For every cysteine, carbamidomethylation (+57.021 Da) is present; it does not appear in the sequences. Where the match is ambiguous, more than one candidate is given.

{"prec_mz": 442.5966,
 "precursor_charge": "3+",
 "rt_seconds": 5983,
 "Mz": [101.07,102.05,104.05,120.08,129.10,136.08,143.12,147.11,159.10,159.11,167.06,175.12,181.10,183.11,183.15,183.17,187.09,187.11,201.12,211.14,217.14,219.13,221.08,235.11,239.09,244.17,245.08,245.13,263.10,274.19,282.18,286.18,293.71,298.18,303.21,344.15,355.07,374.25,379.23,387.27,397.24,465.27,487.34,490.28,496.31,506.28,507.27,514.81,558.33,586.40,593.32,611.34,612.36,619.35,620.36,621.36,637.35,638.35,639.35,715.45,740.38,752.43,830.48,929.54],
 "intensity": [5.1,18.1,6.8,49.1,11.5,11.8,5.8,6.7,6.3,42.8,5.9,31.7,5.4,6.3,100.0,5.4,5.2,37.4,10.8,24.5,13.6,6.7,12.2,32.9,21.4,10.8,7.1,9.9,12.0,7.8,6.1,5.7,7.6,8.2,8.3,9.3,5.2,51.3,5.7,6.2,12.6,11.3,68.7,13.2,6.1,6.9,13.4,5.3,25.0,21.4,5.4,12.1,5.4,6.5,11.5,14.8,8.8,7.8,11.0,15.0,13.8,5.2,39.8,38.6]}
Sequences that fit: {"PISVVDEVIAKR": "50%", "PLSVVDEVIAKR": "50%"}
I/L variants: identical fragment masses.
Neutral mass: 1324.768 Da
Fragment assignments for the first candidate: 102.05 imm E | 159.11 internal SV-28 | 175.12 y1 | 183.11 internal IS-18 | 183.15 a2 | 187.11 internal SV | 201.12 internal IS | 211.14 b2 | 244.17 y4^2 | 245.08 internal DE | 286.18 internal SVV | 293.71 y5^2 | 298.18 b3 | 303.21 y2 | 374.25 y3 | 379.23 b4-18 | 397.24 b4 | 465.27 y8^2 | 487.34 y4 | 496.31 b5 | 514.81 y9^2 | 558.33 y10^2 | 586.40 y5 | 593.32 b6-18 | 611.34 b6 | 715.45 y6 | 740.38 b7 | 830.48 y7 | 929.54 y8

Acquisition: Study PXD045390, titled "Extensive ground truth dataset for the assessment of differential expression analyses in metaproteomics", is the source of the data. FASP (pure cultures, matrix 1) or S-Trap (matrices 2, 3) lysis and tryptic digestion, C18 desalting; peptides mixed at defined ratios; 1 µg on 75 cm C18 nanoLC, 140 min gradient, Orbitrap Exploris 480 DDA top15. The peptides result from digestion with trypsin. Mass spectrometer: Orbitrap Exploris 480. Fragmentation method: HCD.